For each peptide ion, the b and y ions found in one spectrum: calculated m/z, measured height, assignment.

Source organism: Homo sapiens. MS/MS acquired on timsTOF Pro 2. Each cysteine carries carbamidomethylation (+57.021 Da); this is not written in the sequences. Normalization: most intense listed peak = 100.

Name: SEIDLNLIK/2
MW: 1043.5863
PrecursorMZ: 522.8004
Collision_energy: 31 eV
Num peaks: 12
217.082 10 b2
260.197 29 y2
330.166 36 b3
373.281 29 y3
445.193 23 b4
487.324 22 y4
600.408 16 y5
672.320 17 b6
715.435 80 y6
785.404 17 b7
828.519 100 y7
957.562 9 y8

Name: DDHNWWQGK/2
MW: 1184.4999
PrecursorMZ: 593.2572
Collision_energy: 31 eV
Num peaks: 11
332.193 100 y3
368.120 58 b3
482.163 79 b4
518.272 40 y4
668.242 23 b5
704.352 86 y5
818.394 53 y6
854.322 52 b6
955.453 24 y7
982.380 33 b7
1039.402 22 b8

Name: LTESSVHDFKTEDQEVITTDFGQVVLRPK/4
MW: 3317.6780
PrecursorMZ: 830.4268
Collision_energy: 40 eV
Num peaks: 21
513.351 57 y4
572.785 59 b10++
612.419 73 y5
630.359 64 y11++
711.488 36 y6
754.373 42 b7
786.959 74 y14++
839.546 45 y7
869.400 7 b8
873.894 95 b15++
896.568 73 y8
923.429 64 b16++
979.971 17 b17++
1037.544 100 y18++
1088.068 44 y19++
1138.532 53 b20++
1212.066 31 b21++
1225.650 47 y21++
1240.577 69 b22++
1259.711 32 y11
1360.758 42 y12